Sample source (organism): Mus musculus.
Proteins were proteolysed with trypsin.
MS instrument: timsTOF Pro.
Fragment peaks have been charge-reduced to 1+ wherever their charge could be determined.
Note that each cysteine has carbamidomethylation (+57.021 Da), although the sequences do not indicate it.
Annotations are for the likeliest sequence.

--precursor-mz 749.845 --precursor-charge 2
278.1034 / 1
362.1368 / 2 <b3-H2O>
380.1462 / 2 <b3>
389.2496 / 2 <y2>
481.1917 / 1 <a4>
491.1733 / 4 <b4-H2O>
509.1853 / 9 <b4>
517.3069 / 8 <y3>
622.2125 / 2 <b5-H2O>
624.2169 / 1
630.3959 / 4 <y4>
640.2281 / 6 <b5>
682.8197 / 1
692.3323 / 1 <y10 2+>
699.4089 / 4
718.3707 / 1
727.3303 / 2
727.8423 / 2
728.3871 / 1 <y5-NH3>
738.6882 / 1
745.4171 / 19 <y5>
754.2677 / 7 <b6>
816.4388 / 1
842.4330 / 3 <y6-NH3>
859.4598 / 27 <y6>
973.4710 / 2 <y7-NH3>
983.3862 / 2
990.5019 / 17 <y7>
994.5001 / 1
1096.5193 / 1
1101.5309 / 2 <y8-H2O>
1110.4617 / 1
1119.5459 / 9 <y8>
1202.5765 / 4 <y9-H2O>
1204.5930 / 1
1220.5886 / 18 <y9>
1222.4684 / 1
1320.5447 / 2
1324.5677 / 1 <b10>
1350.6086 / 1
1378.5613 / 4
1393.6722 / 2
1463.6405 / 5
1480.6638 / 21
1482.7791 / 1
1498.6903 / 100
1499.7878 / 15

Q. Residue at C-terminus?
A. Arginine (R).

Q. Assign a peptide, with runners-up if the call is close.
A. DYTEMNDLQK(+86.04)R, high